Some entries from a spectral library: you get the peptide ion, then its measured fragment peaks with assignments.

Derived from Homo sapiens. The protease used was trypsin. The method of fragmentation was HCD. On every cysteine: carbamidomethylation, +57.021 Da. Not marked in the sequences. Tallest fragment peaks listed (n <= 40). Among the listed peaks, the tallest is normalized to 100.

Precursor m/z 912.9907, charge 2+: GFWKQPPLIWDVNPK
129.102;17 "y1-H2O" | 136.076;8
147.112;6 "y1" | 159.092;39 "W immonium"
175.119;4 | 187.087;5 "b2-H2O"
200.139;5 | 244.166;17 "y2"
298.154;14 | 315.182;23 "int(WK)"
358.207;5 "y3" | 391.177;18 "b3"
421.282;3 "int(PPLI)" | 443.241;7 "int(WKQ)"
457.203;5 | 457.276;9 "y4"
519.272;10 "b4" | 532.314;3
536.300;5 | 556.275;5
572.302;4 "y5" | 589.830;5 "y10 2+"
629.320;21 "b5-H2O" | 647.330;53 "b5"
718.403;4 | 722.392;9 "int(PPLIWD)"
758.378;7 "y6" | 799.384;6
821.452;5 | 904.985;7
935.490;10 | 1081.612;8 "y9"
1178.657;100 "y10" | 1237.582;3
1268.603;7 | 1289.692;16 "y11-NH3"
1306.719;7 "y11" | 1307.721;10 "y11 13C"
1464.699;4 | 1581.826;3 "b13"
Conf.: 99%